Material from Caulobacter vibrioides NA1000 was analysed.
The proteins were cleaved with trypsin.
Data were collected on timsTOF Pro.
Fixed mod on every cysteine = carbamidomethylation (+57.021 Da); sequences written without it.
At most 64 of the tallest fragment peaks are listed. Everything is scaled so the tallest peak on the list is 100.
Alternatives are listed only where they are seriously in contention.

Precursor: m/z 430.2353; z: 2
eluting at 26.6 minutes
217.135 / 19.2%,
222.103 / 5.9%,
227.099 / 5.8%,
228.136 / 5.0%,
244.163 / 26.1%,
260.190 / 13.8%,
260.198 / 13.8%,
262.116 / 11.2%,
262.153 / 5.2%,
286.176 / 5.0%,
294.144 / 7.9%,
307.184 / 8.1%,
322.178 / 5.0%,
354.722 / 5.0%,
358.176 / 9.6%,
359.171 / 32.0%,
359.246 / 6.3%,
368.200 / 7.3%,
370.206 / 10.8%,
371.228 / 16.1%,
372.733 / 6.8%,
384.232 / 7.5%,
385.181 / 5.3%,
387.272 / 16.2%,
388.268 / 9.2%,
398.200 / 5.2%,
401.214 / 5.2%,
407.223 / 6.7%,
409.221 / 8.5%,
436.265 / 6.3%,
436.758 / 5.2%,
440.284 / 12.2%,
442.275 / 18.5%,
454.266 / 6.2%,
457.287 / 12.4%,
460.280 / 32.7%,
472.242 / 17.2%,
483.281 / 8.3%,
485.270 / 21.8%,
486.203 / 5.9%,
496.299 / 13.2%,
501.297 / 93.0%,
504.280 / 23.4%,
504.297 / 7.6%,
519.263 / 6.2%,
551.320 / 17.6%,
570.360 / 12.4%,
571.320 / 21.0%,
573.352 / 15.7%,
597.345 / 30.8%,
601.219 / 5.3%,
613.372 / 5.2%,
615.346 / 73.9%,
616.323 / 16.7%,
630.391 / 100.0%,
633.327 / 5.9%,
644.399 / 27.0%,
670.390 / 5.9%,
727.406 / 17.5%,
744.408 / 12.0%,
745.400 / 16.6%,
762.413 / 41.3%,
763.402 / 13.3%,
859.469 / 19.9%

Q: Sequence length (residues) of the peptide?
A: Peptide length = 8 residues.

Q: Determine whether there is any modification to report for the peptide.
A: No, none.

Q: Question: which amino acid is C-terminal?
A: Lysine (K)

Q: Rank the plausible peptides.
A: PFNLGSPK
Probability correct: 95%

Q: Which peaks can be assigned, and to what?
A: 217.135: a2 | 244.163: y2 | 359.171: b3 | 370.206: y4-H2O | 615.346: y6 | 744.408: y7-H2O | 762.413: y7 | 859.469: p

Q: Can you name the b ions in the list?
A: b3.

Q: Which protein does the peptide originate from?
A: DNA polymerase I (polA, A0A0H3CCK5), residues 608 to 615.

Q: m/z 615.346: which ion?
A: The ion observed at m/z 615.346 is y6. It represents the last 6 residues (NLGSPK), charge 1+.

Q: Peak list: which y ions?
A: y2, y6 and y7.